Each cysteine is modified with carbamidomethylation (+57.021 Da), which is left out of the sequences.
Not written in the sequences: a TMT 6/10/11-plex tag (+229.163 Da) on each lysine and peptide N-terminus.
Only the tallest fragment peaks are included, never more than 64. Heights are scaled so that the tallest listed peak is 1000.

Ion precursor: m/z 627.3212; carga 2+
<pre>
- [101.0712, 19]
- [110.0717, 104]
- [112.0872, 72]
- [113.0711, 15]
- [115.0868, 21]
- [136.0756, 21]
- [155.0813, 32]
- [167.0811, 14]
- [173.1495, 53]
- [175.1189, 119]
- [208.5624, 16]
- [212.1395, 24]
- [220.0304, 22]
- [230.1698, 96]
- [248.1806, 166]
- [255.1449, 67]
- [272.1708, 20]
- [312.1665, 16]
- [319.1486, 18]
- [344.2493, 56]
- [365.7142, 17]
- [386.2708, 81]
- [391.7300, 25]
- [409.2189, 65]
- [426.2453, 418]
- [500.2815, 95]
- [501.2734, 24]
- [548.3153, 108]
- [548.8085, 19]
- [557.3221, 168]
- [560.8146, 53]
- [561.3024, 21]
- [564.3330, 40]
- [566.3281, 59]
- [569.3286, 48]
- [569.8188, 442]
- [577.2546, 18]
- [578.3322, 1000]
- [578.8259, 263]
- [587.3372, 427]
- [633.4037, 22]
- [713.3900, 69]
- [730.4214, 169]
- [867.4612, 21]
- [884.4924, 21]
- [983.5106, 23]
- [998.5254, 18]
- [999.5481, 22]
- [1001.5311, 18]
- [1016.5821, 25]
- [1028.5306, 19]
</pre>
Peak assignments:
ion	m/z
Q immonium	101.0712
R-NH3 immonium	112.0872
internal PG	155.0813
y1+	175.1189
intact tag	230.1698
y2-NH3+	255.1449
y2+	272.1708
y3-NH3+	312.1665
b4-H3PO4++	365.7142
b1+	386.2708
y4-NH3+	409.2189
y4+	426.2453
prec-H3PO4++	578.3322
a3+	633.4037
b4-H3PO4+	730.4214
b6-H3PO4+	884.4924
Peptide: RQFS[+79.9663]PGPR, 0.98
Molecular formula: C49[13C]4H86N16[15N]O16P
Monoisotopic mass: 1252.6281 Da
Precursor error: -0.2 ppm
Source protein: Neurobeachin (Nbea, Q9EPN1)
Location: 1308-1315
Observed mass: 1252.628 Da

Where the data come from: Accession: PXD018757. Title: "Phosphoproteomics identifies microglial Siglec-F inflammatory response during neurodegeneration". Origin (species): Mus musculus. Experimental condition: method: TMT labelled, phosphopeptide enrichment, LC-MS/MS. Digest: trypsin. The fragments were produced by HCD.